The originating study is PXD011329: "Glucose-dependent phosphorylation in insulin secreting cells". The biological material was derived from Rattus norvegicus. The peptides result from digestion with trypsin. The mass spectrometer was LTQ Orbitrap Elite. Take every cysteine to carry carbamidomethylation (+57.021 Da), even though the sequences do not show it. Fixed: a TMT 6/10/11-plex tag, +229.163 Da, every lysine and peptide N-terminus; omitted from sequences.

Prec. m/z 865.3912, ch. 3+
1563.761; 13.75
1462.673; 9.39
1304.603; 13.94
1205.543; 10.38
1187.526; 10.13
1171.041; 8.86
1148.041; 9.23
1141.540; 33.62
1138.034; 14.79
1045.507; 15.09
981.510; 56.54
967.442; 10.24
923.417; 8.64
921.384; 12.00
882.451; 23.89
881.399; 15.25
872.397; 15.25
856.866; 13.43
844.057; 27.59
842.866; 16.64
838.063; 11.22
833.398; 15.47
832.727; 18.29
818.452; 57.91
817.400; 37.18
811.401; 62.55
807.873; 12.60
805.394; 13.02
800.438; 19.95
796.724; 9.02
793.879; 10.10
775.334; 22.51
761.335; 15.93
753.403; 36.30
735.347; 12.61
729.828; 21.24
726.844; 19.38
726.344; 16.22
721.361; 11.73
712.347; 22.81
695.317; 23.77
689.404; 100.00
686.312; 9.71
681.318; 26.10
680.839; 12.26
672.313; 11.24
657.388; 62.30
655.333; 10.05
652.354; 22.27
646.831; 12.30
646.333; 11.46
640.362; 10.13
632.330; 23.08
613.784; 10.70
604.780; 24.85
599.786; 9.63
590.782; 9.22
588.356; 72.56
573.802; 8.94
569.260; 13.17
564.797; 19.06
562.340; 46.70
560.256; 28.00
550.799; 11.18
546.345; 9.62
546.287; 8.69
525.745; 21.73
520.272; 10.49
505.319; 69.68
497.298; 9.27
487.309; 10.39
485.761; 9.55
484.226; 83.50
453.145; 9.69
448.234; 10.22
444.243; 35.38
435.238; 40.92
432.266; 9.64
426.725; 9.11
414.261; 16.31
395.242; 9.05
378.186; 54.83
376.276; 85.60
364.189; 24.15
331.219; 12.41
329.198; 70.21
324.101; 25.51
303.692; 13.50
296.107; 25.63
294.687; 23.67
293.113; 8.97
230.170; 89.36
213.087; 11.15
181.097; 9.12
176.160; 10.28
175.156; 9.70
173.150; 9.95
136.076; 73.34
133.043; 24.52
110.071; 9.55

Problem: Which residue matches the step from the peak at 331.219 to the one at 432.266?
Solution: The step is 101.047; threonine (T) has residue mass 101.048 and matches it.

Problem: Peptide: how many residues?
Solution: 17 amino acid residues.

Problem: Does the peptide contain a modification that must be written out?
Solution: Yes, this peptide carries phosphorylation on S4 and oxidation on M15.

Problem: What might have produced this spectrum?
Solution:
  TTRS[Phospho]PDTSAYCYETM[Oxidation]EK 99%

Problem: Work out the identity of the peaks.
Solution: 689.404 (y4-CH4SO), 230.170 (tag ion), 376.276 (y1), 484.226 (b6^2), 136.076 (Imm-Y), 588.356 (y3-CH4SO), 329.198 (b4-H3PO4^2), 505.319 (y2), 657.388 (b4-H3PO4), 981.510 (y6-CH4SO), 378.186 (b4^2), 435.238 (b6-H3PO4^2), 753.403 (y4), 1141.540 (y7-CH4SO), 844.057 (parent-CH4SO^3), 296.107 (internal-YC-CO), 324.101 (internal-YC), 604.780 (b9-H2O^2), 133.043 (Imm-C(cam)), 882.451 (y5), 695.317 (b10^2), 294.687 (b3^2), 775.334 (b11^2), 652.354 (y3), 525.745 (b7-H2O^2), 726.844 (b11-H3PO4^2 isotope), 564.797 (b9-H3PO4^2), 832.727 (parent-H3PO4^3), 726.344 (b11-H3PO4^2), 872.397 (b13-H3PO4^2), 1045.507 (y6), 1304.603 (y8-CH4SO), 856.866 (b12^2), 569.260 (b8-H2O^2), 807.873 (b12-H3PO4^2), 331.219 (b1), 646.831 (b10-H3PO4^2 isotope), 921.384 (b13^2), 646.333 (b10-H3PO4^2), 213.087 (internal-PD), 613.784 (b9^2), 487.309 (y2-H2O), 1205.543 (y7), 967.442 (b6), 1187.526 (y7-H2O), 686.312 (b10-H2O^2), 453.145 (internal-CYE), 432.266 (b2), 485.761 (b7-H3PO4^2), 1462.673 (y10-CH4SO), 293.113 (internal-YE)

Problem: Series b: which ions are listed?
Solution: b1, b2, b3, b4, b6, b9, b10, b11, b12 and b13.

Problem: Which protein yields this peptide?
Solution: Microtubule-associated protein 1B (Map1b, P15205), residues 2024 to 2040.

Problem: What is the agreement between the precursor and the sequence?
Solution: A theoretical m/z of 865.3900 puts the error at +1.3 ppm.